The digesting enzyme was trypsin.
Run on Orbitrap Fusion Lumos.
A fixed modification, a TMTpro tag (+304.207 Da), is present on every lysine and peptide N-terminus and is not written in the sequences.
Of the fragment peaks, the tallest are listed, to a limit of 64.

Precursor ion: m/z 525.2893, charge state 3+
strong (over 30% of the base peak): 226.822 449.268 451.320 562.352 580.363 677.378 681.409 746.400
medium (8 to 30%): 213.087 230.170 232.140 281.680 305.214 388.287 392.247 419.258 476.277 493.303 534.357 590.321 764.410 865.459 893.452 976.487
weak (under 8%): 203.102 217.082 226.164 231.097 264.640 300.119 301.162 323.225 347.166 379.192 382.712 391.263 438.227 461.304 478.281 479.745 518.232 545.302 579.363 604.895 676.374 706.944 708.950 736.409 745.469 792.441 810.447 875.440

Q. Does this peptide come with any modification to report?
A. No, nothing to report.

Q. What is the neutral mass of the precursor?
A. With 1.00728 as the proton mass, (m/z − 1.00728) × 3 = 1572.846 Da.

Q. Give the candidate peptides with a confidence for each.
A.
  SGLDSETEK: confident, 99%

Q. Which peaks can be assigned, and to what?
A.
  451.320 y1+
  677.378 b4+
  562.352 b3+
  580.363 y2+
  449.268 b2+
  746.400 b5-H2O+
  681.409 y3+
  764.410 b5+
  893.452 b6+
  305.214 intact tag
  281.680 y2-H2O++
  534.357 a3+
  392.247 b1+
  865.459 a6+
  976.487 b7-H2O+
  213.087 internal ET-H2O
  217.082 internal SE
  203.102 internal ET-CO
  792.441 y4-H2O+
  875.440 b6-H2O+
  231.097 internal ET
  226.164 y1++
  810.447 y4+

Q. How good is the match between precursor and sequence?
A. The error is -2.0 ppm, given a calculated m/z of 525.2903.

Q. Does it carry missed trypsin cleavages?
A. None present.